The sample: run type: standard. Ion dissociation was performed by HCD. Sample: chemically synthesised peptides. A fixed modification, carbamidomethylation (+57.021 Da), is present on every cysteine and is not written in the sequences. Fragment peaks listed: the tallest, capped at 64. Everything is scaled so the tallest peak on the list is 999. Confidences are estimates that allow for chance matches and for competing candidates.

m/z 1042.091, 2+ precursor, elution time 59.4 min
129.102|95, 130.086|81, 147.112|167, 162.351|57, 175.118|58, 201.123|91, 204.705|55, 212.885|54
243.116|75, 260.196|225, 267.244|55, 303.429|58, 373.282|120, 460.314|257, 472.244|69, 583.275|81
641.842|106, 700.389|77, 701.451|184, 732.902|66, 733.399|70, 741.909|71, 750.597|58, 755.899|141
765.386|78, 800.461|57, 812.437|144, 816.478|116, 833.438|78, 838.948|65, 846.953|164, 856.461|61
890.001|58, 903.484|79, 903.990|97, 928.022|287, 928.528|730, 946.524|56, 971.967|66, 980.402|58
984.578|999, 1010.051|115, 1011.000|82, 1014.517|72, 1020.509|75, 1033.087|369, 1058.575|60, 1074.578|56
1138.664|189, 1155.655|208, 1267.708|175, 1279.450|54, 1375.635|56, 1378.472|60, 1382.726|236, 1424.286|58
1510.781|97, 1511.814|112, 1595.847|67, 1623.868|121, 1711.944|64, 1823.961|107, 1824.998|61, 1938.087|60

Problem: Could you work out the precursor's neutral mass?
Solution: The value is 2082.167 Da, the product of (m/z − 1.00728) and 2.

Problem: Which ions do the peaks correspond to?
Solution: 147.112 y1 | 260.196 y2 | 373.282 y3 | 460.314 y4 | 701.451 y6 | 816.478 y7 | 1155.655 y10 | 928.022 y16²⁺ | 984.578 y17²⁺ | 928.528 b8 | 1138.664 b10 | 1267.708 b11 | 1382.726 b12 | 1510.781 b13 | 755.899 b13²⁺ | 1623.868 b14 | 812.437 b14²⁺ | 1823.961 b16 | 129.102 y1-H2O | 130.086 y1-NH3 | 846.953 b15-H2O²⁺ | 903.484 b16-H2O²⁺ | 903.990 b16-NH3²⁺ | 201.123 a2 | 1033.087 precursor-H2O²⁺

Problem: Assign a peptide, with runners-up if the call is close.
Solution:
1. DLPVFRSLPIEDQISLLK (confidence 99%)

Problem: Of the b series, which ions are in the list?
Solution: b8, b10, b11, b12, b13, b14 and b16.

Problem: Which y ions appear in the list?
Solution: y1, y2, y3, y4, y6, y7, y10, y16 and y17.

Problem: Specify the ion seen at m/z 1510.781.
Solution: The peak at m/z 1510.781 is assigned to b13, which represents the first 13 residues (DLPVFRSLPIEDQ), charge 1+.

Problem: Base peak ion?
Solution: m/z 984.578 is labelled y17²⁺, which refers to the last 17 residues (LPVFRSLPIEDQISLLK), charge 2+.